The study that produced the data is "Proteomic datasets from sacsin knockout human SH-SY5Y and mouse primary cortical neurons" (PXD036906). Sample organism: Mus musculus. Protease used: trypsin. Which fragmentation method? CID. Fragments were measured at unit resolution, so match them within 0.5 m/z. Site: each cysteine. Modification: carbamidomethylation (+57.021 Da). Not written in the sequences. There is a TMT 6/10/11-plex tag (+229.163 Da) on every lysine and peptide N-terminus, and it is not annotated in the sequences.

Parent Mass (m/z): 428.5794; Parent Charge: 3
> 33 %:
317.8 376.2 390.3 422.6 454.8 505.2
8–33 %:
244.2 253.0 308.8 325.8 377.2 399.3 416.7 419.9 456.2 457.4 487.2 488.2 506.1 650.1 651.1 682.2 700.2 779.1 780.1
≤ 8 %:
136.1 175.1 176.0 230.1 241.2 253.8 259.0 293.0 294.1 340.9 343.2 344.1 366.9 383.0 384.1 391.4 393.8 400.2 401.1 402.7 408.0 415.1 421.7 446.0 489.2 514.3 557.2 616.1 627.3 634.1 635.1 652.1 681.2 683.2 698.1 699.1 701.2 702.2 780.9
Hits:
1. TGVYEEK | 0.80
Neutral mass: 1282.716 Da
Fragment ions: 390.3 (b5^2+); 454.8 (b6^2+); 376.2 (y1); 422.6 (prec-H2O^3+); 505.2 (y2); 317.8 (y3^2+); 487.2 (b3); 650.1 (b4); 399.3 (y4^2+); 325.8 (b4^2+); 244.2 (b3^2+ or y2-H2O^2+); 506.1 (y2 isotope); 253.0 (y2^2+); 377.2 (y1 isotope)